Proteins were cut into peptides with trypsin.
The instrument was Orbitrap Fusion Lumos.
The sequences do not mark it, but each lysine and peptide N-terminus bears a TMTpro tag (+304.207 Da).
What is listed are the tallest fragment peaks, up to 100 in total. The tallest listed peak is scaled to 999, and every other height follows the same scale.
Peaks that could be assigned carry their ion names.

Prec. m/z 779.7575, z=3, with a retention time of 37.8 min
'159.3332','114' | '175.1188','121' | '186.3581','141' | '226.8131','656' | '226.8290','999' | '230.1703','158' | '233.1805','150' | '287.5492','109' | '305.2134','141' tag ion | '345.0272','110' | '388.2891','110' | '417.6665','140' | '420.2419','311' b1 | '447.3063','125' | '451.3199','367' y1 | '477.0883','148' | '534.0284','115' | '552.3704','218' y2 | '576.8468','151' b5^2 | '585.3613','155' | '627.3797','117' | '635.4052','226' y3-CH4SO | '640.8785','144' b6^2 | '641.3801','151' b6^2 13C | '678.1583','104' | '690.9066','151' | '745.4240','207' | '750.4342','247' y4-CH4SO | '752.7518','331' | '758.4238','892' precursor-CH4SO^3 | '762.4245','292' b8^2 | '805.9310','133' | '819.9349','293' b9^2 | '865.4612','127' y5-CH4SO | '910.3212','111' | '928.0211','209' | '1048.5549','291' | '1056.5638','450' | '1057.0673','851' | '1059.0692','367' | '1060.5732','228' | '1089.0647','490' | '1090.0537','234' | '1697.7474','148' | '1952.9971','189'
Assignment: DKVSNQQDDM[Oxidation]TK - 99%
Chemical formula: C79[13C]21H168N20[15N]6O34S; Monoisotopic mass: 2336.2464 Da; Matched intensity: 31%; Bond coverage: 7 of 11; Neutral mass: 2336.251 Da; Order not shown by the fragments: K2-N5, Q7-D8